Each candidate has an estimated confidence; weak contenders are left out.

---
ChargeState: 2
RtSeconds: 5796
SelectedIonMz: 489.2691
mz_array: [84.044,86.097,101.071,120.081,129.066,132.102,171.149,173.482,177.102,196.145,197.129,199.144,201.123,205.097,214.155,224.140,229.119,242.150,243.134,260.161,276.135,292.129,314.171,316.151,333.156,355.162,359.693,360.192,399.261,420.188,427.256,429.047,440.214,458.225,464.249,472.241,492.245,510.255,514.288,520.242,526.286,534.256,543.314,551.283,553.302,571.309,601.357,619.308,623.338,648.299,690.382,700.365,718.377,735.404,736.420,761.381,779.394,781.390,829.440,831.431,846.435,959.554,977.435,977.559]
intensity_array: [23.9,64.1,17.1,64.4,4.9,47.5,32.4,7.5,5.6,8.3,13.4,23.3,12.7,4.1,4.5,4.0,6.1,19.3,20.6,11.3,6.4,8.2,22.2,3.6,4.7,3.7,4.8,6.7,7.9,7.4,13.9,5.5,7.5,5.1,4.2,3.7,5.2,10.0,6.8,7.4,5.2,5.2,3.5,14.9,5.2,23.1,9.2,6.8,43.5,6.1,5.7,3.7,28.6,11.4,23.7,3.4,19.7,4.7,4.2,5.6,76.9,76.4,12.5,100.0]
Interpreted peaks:
846.44 b8
120.08 F immonium
86.10 L/I immonium
132.10 y1
171.15 a2
718.38 b7
84.04 Q-NH3 immonium
199.14 b2
571.31 b6
314.17 b3
243.13 y2-NH3
779.39 y7
242.15 y2-H2O
101.07 Q immonium
551.28 y5
427.26 b4
201.12 int(IS)
260.16 y2
292.13 int(SGF)
399.26 a4
420.19 int(SGFQ)
514.29 b5
276.14 int(FQ)
229.12 int(DI)
690.38 a7
177.10 int(GF-CO)
534.26 y5-NH3
553.30 b6-H2O
333.16 int(GFQ)
464.25 y4
205.10 int(GF)
700.37 b7-H2O
316.15 int(DIS)
543.31 a6
761.38 y7-H2O
Suggested sequence: VVDISGFQL
Certainty: 0.99
Runners-up: none close
Mods: none
Elemental formula: C45H72N10O14
Calculated mass: 976.5229 Da
Error: +0.7 ppm
Explained intensity: 60%
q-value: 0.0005
From protein: GTP-binding protein 10 (GTPBP10, A4D1E9)
Species: Homo sapiens
Neutral mass: 976.524 Da
Residues whose order the peaks leave open: none

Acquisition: The sample comes from Homo sapiens. Sample conditions: run type: fraction series; strain: SK-N-MC expressing HLA-A*02:01; material: cells; health: Ewing sarcoma; treatment: untreated; extract: HLA class I peptides (bb7.2 immunoprecipitation); fraction: 1. The spectra come from peptides that were not subjected to protease digestion. The instrument in this experiment was Orbitrap Fusion.